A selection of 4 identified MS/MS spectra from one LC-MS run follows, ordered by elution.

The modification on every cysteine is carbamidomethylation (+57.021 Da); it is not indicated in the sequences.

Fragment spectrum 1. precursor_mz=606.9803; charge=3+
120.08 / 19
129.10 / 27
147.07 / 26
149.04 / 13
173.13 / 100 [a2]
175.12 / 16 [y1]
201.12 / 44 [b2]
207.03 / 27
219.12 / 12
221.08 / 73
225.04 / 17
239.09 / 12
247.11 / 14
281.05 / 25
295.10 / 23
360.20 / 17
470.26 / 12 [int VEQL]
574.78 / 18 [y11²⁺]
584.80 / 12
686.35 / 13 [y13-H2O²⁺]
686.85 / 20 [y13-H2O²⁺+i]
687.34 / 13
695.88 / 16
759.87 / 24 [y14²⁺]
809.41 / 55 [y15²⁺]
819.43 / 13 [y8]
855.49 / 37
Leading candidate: TVVEQLVDDSKTDAAAR with an M+1 precursor
Estimated confidence: 0.90
Alternatives: none
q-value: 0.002

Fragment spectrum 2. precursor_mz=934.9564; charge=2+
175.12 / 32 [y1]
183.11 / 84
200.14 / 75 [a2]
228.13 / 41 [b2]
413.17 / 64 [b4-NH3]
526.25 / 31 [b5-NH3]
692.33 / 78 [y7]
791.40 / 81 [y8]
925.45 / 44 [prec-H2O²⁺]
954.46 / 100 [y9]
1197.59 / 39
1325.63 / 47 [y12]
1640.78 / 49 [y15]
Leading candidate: QVSDLEELYVNGSSTAR with an M+1 precursor
Estimated confidence: 0.90
Alternatives: none
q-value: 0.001

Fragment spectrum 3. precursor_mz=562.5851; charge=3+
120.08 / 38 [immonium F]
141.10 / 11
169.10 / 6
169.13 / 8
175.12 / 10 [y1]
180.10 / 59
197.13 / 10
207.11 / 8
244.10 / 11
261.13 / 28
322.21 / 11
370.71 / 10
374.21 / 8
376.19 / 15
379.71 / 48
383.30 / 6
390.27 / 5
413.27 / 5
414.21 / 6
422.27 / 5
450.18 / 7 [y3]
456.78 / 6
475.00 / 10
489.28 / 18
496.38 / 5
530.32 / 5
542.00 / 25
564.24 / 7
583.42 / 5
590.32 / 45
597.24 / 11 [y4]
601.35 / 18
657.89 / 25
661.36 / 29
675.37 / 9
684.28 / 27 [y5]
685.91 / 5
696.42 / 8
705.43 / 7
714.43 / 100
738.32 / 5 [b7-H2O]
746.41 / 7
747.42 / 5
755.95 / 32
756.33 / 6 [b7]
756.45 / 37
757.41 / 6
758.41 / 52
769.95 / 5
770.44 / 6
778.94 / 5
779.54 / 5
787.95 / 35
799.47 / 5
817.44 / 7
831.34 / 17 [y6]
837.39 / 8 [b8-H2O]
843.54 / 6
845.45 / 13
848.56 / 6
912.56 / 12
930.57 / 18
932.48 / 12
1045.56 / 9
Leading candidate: AAM(ox)HLDTVFSFCDR
Estimated confidence: 0.85
Alternatives: none
Precursor mass error: -0.2 ppm
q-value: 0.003

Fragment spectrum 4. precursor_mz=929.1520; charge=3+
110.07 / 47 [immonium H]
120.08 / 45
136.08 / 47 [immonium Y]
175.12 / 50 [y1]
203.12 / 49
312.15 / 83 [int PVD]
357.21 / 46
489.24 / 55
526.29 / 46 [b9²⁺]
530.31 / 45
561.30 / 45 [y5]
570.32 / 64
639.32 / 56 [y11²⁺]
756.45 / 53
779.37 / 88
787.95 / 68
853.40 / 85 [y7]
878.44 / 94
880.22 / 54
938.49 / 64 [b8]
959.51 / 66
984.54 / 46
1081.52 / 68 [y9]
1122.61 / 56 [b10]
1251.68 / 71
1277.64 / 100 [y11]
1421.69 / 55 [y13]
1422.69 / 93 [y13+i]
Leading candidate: IAIM(ox)HLGWIAQIGSPVDIYETPTSR with an M+1 precursor
Estimated confidence: 0.90
Alternatives: none
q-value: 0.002

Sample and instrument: Metaproteomic analysis of biological traces recovered from historical garments to identify proteins from humans, microbes and other organisms. Thirteen textile samples were analysed. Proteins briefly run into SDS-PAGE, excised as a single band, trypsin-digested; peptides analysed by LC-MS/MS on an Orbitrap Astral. Enzymatic digestion was performed using trypsin. MS instrument: Orbitrap Astral.